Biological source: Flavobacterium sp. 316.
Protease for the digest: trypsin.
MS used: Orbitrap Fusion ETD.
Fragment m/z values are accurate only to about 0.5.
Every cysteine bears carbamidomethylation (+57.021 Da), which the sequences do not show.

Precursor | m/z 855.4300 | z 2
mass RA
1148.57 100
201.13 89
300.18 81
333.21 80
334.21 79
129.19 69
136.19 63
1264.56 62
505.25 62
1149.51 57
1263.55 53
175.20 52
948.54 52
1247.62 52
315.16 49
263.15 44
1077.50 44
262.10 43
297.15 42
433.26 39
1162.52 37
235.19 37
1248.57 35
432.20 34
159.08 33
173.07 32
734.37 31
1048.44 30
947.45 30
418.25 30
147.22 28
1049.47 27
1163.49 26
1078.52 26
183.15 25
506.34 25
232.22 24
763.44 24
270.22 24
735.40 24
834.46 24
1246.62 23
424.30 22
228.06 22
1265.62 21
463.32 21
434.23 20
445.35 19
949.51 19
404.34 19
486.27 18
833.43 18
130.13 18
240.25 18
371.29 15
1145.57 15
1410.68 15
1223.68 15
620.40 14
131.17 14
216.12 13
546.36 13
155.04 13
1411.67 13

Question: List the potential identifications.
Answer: EAVYVAENASLEMKR - 99%

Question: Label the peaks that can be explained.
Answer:
1148.57 y10
201.13 b2
300.18 b3
136.19 imm. Y
1149.51 y10 iso1
175.20 y1
948.54 y8
1247.62 y11
1077.50 y9
1248.57 y11 iso1
173.07 a2
947.45 b9
1078.52 y9 iso1
183.15 b2-H2O
763.44 y6
834.46 y7
463.32 b4
434.23 y3
445.35 b4-H2O
949.51 y8 iso1
1410.68 y12
546.36 y4-NH3
1411.67 y12 iso1

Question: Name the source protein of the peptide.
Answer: T9SS C-terminal target domain-containing protein (NU08_0578, A0A444W292, Flavobacterium anhuiense), residues 318 to 332 (shared; other genes: 1).

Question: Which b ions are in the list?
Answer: b2, b3, b4 and b9.

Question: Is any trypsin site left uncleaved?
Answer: Yes, 1: after K14.

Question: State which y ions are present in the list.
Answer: y1, y3, y6, y7, y8, y9, y10, y11 and y12.